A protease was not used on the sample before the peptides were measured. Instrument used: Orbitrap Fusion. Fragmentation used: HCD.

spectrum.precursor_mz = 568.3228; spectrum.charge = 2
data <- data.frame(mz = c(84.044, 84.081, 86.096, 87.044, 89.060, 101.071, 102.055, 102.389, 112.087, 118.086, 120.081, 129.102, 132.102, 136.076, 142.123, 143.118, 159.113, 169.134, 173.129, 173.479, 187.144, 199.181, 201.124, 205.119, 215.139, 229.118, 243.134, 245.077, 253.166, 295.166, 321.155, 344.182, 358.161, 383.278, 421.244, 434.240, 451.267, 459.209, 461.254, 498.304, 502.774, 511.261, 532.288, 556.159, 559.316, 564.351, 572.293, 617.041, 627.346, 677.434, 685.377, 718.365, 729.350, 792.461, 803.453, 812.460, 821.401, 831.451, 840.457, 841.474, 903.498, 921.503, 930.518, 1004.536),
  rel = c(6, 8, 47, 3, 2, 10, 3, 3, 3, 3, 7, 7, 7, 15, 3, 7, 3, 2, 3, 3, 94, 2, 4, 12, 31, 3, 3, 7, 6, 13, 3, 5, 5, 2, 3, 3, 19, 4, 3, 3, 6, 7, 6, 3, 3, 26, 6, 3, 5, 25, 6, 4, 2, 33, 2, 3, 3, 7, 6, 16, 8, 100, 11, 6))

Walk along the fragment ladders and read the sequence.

Precursor (2+) at m/z 568.3228: neutral mass 1134.631 Da.

y series from the C-terminal end, starting value H2O + H+ (19.018):
y1 132.102: +113.084 = L/I
y2 295.166: +163.064 = Y
y3 451.267: +156.101 = R
y4 564.351: +113.084 = L/I
y5 677.434: +113.083 = L/I
y6 792.461: +115.027 = D
y7 921.503: +129.042 = E
The gap from the last y ion to the whole peptide (MH+) is 214.14, which corresponds to a gap that could be L/I + T

b ions, from the N-terminus, starting at a proton (1.007):
b2 215.139: +214.132 = a gap that could be L/I + T
b3 344.182: +129.043 = E
b4 459.209: +115.027 = D
b5 572.293: +113.084 = L/I
b6 685.377: +113.084 = L/I
b7 841.474: +156.097 = R
b8 1004.536: +163.062 = Y
From the end of the b ladder to the whole peptide (MH+, less water): 113.09 = L/I

Sequence with mass gaps: <gap 214.132>EDLLRYL. L is written for L/I.

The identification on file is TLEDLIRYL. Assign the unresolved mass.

214.132 Da is TL, whose residues add up to 214.132.
Peptide mass: 1134.628 Da (calculated).

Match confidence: confident, 99%
Annotation: 132.102 = y1, 295.166 = y2, 451.267 = y3, 564.351 = y4, 677.434 = y5, 792.461 = y6, 921.503 = y7, 461.254 = y7++, 215.139 = b2, 344.182 = b3, 459.209 = b4, 572.293 = b5, 685.377 = b6, 841.474 = b7, 421.244 = b7++, 1004.536 = b8, 502.774 = b8++, 434.240 = y3-NH3, 903.498 = y7-H2O, 187.144 = a2, 559.316 = p-H2O++, 201.124 = DL-CO internal, 229.118 = DL internal, 243.134 = LE internal, 245.077 = ED internal, 358.161 = LED internal, 383.278 = LIR internal, 498.304 = DLIR internal, 84.044 = imm E-H2O, 86.096 = imm L/I, 102.055 = imm E, 112.087 = imm R-NH3, 136.076 = imm Y